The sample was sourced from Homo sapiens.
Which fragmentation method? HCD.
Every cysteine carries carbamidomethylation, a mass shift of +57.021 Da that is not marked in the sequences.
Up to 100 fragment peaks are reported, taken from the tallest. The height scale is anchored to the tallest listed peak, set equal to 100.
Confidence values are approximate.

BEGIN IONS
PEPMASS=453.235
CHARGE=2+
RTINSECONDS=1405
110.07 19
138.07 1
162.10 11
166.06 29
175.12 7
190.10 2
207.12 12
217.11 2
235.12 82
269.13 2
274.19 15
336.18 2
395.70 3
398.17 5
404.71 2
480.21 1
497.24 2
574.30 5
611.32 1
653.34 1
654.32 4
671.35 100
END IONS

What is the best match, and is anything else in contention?
PHPGNEVR
Probability: 99%

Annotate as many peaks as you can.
{"immonium H": 110.07, "y1": 175.12, "a2": 207.12, "b2-H2O": 217.11, "b2": 235.12, "int. PGN": 269.13, "y2": 274.19, "y6²⁺": 336.18, "y7-H2O²⁺": 395.70, "int. PGNE": 398.17, "y7²⁺": 404.71, "int. PGNEV": 497.24, "y5": 574.30, "y6-H2O": 653.34, "y6-NH3": 654.32, "y6": 671.35}

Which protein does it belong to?
Methyl-CpG-binding domain protein 3-like 1 (MBD3L1, Q8WWY6), residues 44 to 51.

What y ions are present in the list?
y1, y2, y5, y6 and y7.

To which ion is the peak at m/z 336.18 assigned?
The peak at m/z 336.18 belongs to y6²⁺, i.e. the last 6 residues (PGNEVR), charge 2+.

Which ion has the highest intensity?
The identity of the m/z 671.35 peak is y6: the last 6 residues (PGNEVR), charge 1+.